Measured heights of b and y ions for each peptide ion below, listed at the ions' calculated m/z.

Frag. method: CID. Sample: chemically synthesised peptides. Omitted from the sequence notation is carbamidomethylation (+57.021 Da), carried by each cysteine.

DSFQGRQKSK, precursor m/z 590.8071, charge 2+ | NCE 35
m/z 234.145, intensità 70 <y2>
m/z 350.135, intensità 20 <b3>
m/z 352.214, intensità 20 <y6(2+)>
m/z 362.240, intensità 30 <y3>
m/z 416.243, intensità 40 <y7(2+)>
m/z 474.238, intensità 30 <b8(2+)>
m/z 490.298, intensità 140 <y4>
m/z 517.754, intensità 300 <b9(2+)>
m/z 533.294, intensità 999 <y9(2+)>
m/z 535.215, intensità 40 <b5>
m/z 646.399, intensità 30 <y5>
m/z 691.316, intensità 50 <b6>
m/z 703.421, intensità 130 <y6>
m/z 819.374, intensità 60 <b7>
m/z 831.480, intensità 50 <y7>
m/z 947.469, intensità 220 <b8>
m/z 1034.501, intensità 80 <b9>

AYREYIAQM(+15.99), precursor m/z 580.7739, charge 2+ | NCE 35
m/z 166.053, intensità 70 <y1>
m/z 235.108, intensità 10 <b2>
m/z 294.112, intensità 170 <y2>
m/z 365.149, intensità 500 <y3>
m/z 391.209, intensità 120 <b3>
m/z 434.222, intensità 20 <b7(2+)>
m/z 478.233, intensità 160 <y4>
m/z 498.251, intensità 80 <b8(2+)>
m/z 520.251, intensità 50 <b4>
m/z 545.255, intensità 10 <y8(2+)>
m/z 641.296, intensità 40 <y5>
m/z 683.315, intensità 220 <b5>
m/z 770.339, intensità 70 <y6>
m/z 796.399, intensità 999 <b6>
m/z 867.436, intensità 490 <b7>
m/z 926.440, intensità 40 <y7>
m/z 995.495, intensità 509 <b8>

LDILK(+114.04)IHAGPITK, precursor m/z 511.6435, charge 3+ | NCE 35
m/z 229.118, intensità 150 <b2>
m/z 229.652, intensità 20 <y4(2+)>
m/z 258.163, intensità 10 <y5(2+)>
m/z 342.202, intensità 100 <b3>
m/z 362.211, intensità 40 <y7(2+)>
m/z 405.758, intensità 20 <b6(2+)>
m/z 418.753, intensità 140 <y8(2+)>
m/z 455.286, intensità 30 <b4>
m/z 474.287, intensità 140 <b7(2+)>
m/z 539.822, intensità 360 <y9(2+)>
m/z 586.356, intensità 50 <y6>
m/z 586.843, intensità 30 <b10(2+)>
m/z 596.364, intensità 609 <y10(2+)>
m/z 652.906, intensità 999 <y11(2+)>
m/z 693.909, intensità 20 <b12(2+)>
m/z 697.424, intensità 30 <b5>
m/z 710.420, intensità 410 <y12(2+)>
m/z 723.415, intensità 30 <y7>
m/z 810.508, intensità 20 <b6>
m/z 836.499, intensità 10 <y8>

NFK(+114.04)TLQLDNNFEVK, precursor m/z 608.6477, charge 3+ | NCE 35
m/z 246.181, intensità 40 <y2>
m/z 261.650, intensità 10 <y4(2+)>
m/z 262.119, intensità 90 <b2>
m/z 359.698, intensità 10 <b5(2+)>
m/z 375.224, intensità 40 <y3>
m/z 423.727, intensità 70 <b6(2+)>
m/z 433.206, intensità 20 <y7(2+)>
m/z 480.269, intensità 70 <b7(2+)>
m/z 489.748, intensità 170 <y8(2+)>
m/z 504.257, intensità 80 <b3>
m/z 522.292, intensità 50 <y4>
m/z 537.783, intensità 60 <b8(2+)>
m/z 553.777, intensità 110 <y9(2+)>
m/z 636.335, intensità 30 <y5>
m/z 651.826, intensità 20 <b10(2+)>
m/z 660.843, intensità 120 <y11(2+)>
m/z 718.388, intensità 60 <b5>
m/z 725.360, intensità 30 <b11(2+)>
m/z 750.378, intensità 110 <y6>
m/z 781.912, intensità 999 <y12(2+)>
m/z 789.881, intensità 30 <b12(2+)>
m/z 839.415, intensità 40 <b13(2+)>
m/z 846.447, intensità 90 <b6>
m/z 855.446, intensità 60 <y13(2+)>
m/z 865.405, intensità 220 <y7>
m/z 959.531, intensità 20 <b7>
m/z 978.489, intensità 160 <y8>
m/z 1106.548, intensità 10 <y9>

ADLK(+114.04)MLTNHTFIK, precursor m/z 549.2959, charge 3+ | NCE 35
m/z 187.071, intensità 40 <b2>
m/z 260.197, intensità 60 <y2>
m/z 271.650, intensità 30 <b4(2+)>
m/z 300.155, intensità 40 <b3>
m/z 323.190, intensità 30 <y5(2+)>
m/z 380.211, intensità 40 <y6(2+)>
m/z 393.713, intensità 20 <b6(2+)>
m/z 407.265, intensità 30 <y3>
m/z 430.735, intensità 200 <y7(2+)>
m/z 444.236, intensità 40 <b7(2+)>
m/z 487.277, intensità 999 <y8(2+)>
m/z 501.258, intensità 30 <b8(2+)>
m/z 508.313, intensità 130 <y4>
m/z 542.293, intensità 220 <b4>
m/z 552.797, intensità 40 <y9(2+)>
m/z 569.787, intensità 20 <b9(2+)>
m/z 620.311, intensità 30 <b10(2+)>
m/z 645.372, intensità 120 <y5>
m/z 673.866, intensità 490 <y10(2+)>
m/z 693.845, intensità 80 <b11(2+)>
m/z 730.408, intensità 490 <y11(2+)>
m/z 750.387, intensità 170 <b12(2+)>
m/z 759.415, intensità 100 <y6>
m/z 786.418, intensità 90 <b6>
m/z 787.922, intensità 220 <y12(2+)>
m/z 860.462, intensità 60 <y7>
m/z 887.466, intensità 40 <b7>
m/z 973.547, intensità 20 <y8>

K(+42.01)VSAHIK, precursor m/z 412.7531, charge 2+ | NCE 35
m/z 147.113, intensità 80 <y1>
m/z 234.650, intensità 10 <y4(2+)>
m/z 260.197, intensità 80 <y2>
m/z 270.181, intensità 200 <b2>
m/z 278.166, intensità 10 <y5(2+)>
m/z 283.158, intensità 30 <b5(2+)>
m/z 327.700, intensità 20 <y6(2+)>
m/z 339.700, intensità 20 <b6(2+)>
m/z 357.213, intensità 60 <b3>
m/z 397.256, intensità 130 <y3>
m/z 428.250, intensità 20 <b4>
m/z 468.293, intensità 90 <y4>
m/z 555.325, intensità 999 <y5>
m/z 565.309, intensità 120 <b5>
m/z 654.393, intensità 90 <y6>
m/z 678.393, intensità 150 <b6>

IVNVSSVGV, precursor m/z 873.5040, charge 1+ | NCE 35
m/z 327.203, intensità 29 <b3>
m/z 426.271, intensità 43 <b4>
m/z 448.240, intensità 29 <y5>
m/z 513.303, intensità 87 <b5>
m/z 547.309, intensità 29 <y6>
m/z 600.335, intensità 145 <b6>
m/z 661.352, intensità 43 <y7>
m/z 699.404, intensità 999 <b7>
m/z 756.425, intensità 507 <b8>
m/z 760.420, intensità 29 <y8>